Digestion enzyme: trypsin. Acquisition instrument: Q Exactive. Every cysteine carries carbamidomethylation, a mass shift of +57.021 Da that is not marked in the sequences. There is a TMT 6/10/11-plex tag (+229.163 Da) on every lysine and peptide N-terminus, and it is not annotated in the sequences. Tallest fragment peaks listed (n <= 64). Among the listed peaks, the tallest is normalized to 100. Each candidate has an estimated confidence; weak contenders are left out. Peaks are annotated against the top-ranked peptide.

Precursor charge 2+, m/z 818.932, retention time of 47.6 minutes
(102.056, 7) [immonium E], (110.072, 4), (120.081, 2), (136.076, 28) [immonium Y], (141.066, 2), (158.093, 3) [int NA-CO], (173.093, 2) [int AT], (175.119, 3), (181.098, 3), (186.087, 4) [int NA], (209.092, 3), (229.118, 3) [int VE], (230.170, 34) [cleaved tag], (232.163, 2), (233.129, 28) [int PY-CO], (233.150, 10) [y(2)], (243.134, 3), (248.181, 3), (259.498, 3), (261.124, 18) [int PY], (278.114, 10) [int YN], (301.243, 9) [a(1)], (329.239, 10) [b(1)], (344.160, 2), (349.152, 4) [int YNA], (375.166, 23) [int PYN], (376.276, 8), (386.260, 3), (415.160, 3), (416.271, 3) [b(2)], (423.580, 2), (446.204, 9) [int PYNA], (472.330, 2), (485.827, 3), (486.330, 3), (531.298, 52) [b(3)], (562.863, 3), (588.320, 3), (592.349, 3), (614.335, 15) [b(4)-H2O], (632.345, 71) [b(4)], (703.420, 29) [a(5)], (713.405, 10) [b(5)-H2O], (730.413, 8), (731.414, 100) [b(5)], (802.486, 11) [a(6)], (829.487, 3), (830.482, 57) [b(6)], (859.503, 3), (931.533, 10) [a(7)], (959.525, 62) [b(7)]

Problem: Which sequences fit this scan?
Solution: VSDTVVEPYNATL (99%)

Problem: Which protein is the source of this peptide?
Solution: Tubulin beta chain (tubb2b, A0A8M1N7Z8), residues 202 to 214; the same sequence is also encoded elsewhere (other genes: 9).

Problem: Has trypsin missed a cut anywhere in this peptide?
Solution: No missed cleavages.